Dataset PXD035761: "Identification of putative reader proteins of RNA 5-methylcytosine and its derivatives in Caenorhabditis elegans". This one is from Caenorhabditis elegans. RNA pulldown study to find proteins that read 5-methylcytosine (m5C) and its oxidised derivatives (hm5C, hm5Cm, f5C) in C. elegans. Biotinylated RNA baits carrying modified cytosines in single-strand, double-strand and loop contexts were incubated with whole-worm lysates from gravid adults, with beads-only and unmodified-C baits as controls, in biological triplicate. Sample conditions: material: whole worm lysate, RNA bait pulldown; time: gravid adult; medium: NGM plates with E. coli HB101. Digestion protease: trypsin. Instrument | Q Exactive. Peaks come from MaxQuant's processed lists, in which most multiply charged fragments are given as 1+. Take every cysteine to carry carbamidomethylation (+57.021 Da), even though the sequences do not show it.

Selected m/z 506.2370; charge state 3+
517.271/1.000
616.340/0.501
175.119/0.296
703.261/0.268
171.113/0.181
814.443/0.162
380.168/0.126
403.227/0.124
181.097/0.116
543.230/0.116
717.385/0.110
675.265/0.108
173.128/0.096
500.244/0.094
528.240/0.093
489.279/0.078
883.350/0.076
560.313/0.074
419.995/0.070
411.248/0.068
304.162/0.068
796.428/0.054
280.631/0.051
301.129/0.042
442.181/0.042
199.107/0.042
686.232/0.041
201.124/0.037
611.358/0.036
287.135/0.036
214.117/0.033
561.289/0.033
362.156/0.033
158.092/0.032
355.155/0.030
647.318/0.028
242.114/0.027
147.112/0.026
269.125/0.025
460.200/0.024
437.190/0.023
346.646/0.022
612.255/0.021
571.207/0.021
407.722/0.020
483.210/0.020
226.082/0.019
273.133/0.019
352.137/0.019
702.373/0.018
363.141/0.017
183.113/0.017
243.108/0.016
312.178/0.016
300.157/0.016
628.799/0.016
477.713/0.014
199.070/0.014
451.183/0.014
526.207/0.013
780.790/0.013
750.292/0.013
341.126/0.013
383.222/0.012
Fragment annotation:
- 158.092: y1-NH3
- 171.113: int PT-CO
- 173.128: int TV-CO
- 175.119: y1
- 181.097: int PT-H2O
- 183.113: int TV-H2O
- 199.107: int PT
- 201.124: int TV
- 214.117: int VN
- 226.082: b2-NH3
- 243.108: b2
- 273.133: int HY-CO
- 287.135: y2-NH3
- 300.157: y5-NH3^2
- 301.129: int HY
- 304.162: y2
- 352.137: b5^2
- 362.156: b3-H2O
- 363.141: b3-NH3
- 380.168: b3
- 403.227: y3
- 407.722: y7^2
- 442.181: b7-H2O^2
- 451.183: b7^2
- 500.244: y4-NH3
- 517.271: y4
- 526.207: b4-NH3
- 543.230: b4
- 616.340: y5
- 628.799: y10-H2O^2
- 675.265: a5
- 686.232: b5-NH3
- 703.261: b5
- 717.385: y6
- 796.428: y7-H2O
- 814.443: y7
- 883.350: b7-H2O
Best hit: NQHYCPTVNVER
Estimated confidence: 0.99
PTMs: only the fixed ones
Chemical formula: C63H97N21O21S
Mass error: +0.2 ppm
Share of listed intensity explained: 82%
Bonds covered: 10 of 11
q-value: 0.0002
From protein: Large ribosomal subunit protein uL15 (rpl-27a, Q9BKU5)
Protein positions: 66-77
Measured neutral mass: 1515.689 Da
Order not shown by the fragments: N1-Q2